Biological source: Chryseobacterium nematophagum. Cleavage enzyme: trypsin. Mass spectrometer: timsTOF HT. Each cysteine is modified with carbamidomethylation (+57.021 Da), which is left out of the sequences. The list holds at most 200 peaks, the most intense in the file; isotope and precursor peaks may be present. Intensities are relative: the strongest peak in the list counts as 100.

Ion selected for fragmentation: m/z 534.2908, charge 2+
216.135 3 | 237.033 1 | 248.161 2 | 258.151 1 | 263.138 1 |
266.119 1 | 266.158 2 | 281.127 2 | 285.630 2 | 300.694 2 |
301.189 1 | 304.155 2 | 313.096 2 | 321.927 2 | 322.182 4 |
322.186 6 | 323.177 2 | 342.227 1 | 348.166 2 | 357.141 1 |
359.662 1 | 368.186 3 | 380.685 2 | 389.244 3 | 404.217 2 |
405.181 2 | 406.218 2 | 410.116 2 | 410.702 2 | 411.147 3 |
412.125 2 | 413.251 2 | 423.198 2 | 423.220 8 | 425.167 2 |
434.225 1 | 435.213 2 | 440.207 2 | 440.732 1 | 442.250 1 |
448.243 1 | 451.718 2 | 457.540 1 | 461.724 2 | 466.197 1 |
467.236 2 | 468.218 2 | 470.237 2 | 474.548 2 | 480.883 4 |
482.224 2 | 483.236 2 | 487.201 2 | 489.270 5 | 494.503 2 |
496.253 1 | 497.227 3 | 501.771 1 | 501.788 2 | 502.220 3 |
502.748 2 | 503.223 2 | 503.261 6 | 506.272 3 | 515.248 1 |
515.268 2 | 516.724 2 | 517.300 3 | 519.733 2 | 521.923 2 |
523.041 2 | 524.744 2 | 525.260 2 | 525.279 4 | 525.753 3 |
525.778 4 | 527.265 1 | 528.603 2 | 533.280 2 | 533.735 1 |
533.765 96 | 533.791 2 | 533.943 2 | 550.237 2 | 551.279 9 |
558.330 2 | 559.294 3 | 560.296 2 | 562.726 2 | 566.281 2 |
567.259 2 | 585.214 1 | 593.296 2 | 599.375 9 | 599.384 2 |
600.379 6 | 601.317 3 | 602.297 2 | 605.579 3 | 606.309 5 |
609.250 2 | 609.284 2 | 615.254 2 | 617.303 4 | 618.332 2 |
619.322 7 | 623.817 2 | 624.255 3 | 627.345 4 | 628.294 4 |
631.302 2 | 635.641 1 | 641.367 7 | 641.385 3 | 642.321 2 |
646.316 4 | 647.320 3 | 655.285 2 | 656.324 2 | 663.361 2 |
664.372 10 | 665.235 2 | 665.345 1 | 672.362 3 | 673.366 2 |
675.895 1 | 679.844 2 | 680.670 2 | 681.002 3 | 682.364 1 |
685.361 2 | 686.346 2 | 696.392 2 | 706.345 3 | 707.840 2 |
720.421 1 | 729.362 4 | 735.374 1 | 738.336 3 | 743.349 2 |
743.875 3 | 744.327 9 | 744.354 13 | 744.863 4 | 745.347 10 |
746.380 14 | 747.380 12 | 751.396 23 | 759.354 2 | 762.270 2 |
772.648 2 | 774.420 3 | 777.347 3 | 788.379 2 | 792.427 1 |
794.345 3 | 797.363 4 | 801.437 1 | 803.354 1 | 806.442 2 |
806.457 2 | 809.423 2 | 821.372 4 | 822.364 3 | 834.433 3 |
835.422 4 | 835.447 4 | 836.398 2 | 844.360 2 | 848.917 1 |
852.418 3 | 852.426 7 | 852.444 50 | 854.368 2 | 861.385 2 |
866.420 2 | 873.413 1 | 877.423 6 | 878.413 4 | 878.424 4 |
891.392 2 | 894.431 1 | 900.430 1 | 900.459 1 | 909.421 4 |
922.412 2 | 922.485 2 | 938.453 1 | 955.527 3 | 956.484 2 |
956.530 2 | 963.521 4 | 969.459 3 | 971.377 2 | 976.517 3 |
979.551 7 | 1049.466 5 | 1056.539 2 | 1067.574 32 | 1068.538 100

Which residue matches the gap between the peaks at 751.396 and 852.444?
The step is 101.048; threonine (T) has residue mass 101.048 and matches it.

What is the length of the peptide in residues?
9 residues long.

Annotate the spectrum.
y3 423.220 | y4 551.279 | y5 664.372 | y6 751.396 | y7 852.444 | b2 216.135 | b4 404.217 | b5 517.300 | b6++ 323.177 | b7 792.427 | y7-H2O 834.433 | y7-NH3 835.422 | y8-NH3 963.521 | b6-H2O 627.345 | b7-H2O 774.420 | p-H2O++ 525.279 | p-NH3++ 525.778 | p 1067.574

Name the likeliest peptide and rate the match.
* SKTSIQFEK: 99%

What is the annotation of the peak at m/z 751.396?
That peak, m/z 751.396, is y6: the last 6 residues (SIQFEK), charge 1+.

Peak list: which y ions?
y3, y4, y5, y6 and y7.

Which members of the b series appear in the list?
b2, b4, b5, b6 and b7.